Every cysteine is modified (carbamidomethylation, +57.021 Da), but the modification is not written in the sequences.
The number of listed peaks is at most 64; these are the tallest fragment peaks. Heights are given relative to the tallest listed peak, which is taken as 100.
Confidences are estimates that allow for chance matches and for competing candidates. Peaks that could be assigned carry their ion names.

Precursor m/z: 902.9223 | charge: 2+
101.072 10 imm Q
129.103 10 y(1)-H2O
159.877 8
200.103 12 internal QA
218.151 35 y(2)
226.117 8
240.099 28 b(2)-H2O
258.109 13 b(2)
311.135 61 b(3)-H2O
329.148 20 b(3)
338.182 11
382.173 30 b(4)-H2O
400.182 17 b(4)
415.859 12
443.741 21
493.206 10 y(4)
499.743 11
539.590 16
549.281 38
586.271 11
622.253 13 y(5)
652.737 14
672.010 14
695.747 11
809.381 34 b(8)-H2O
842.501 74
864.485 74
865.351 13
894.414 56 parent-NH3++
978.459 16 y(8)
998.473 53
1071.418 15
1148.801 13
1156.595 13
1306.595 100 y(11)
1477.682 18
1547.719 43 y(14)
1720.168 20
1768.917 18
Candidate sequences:
1) EQAAVAQEIKDECDAK | high
Modified residues: only the fixed ones; Elemental formula: C73H121N21O30S; Precursor mass error: -0.5 ppm; Matched intensity: 51%; Bonds covered: 8 of 15; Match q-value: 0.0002; Organism: Drosophila melanogaster; Residues whose order the peaks leave open: E1-Q2, A6-E8, I9-D11, C13-D14, A15-K16

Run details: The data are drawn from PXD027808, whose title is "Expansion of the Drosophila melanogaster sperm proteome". Organism of origin: Drosophila melanogaster. The sample: strain: w1118; material: sperm from seminal vesicles; time: 7 days old; medium: cornmeal medium. The sample was digested using trypsin. The instrument was Q Exactive.